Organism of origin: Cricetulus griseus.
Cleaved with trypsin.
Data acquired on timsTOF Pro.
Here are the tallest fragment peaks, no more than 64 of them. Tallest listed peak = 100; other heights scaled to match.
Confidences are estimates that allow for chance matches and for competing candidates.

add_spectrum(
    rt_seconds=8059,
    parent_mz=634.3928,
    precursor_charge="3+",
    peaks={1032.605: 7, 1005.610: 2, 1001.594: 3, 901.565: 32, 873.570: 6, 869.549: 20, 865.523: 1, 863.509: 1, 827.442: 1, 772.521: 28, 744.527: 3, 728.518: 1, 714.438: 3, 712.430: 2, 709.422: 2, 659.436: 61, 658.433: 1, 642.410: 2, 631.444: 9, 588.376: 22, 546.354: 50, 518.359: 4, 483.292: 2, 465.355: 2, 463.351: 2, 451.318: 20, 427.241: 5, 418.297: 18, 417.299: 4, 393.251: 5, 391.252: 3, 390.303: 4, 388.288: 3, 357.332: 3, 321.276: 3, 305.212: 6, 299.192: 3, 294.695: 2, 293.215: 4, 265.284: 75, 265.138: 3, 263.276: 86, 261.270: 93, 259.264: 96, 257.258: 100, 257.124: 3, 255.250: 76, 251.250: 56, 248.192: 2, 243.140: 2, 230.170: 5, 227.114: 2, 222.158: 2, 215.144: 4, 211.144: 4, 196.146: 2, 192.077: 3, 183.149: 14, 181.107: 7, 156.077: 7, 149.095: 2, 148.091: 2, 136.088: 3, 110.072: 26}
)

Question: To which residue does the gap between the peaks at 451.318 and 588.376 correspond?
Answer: Delta = 137.058; match: histidine (H) (residue mass 137.059).

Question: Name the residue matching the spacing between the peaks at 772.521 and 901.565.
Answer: With a residue mass of 129.043, glutamate (E) matches the gap of 129.044.

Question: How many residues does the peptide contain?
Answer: It has 11 residues.

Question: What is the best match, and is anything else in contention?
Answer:
* (+304.21)-LQILEMPLAHK(+304.21) | 99%

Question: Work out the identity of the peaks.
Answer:
immonium H	110.072
y2++	294.695
tag ion	305.212
a1	390.303
b1	418.297
y1	451.318
a2	518.359
b2	546.354
y2	588.376
a3	631.444
b3-NH3	642.410
b3	659.436
a4	744.527
b4	772.521
y5	869.549
a5	873.570
b5	901.565
b6	1032.605

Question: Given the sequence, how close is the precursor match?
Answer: By calculation the m/z is 634.3895, which means an error of +5.3 ppm.

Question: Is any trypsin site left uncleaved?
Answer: Zero.

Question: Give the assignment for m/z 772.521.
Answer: m/z 772.521 represents b4, namely the first 4 residues (LQIL), charge 1+.

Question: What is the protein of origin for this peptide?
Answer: Serpin H1 (Serpinh1, Q9Z1W7), residues 252 to 262; the same sequence is also encoded elsewhere (other genes: 2).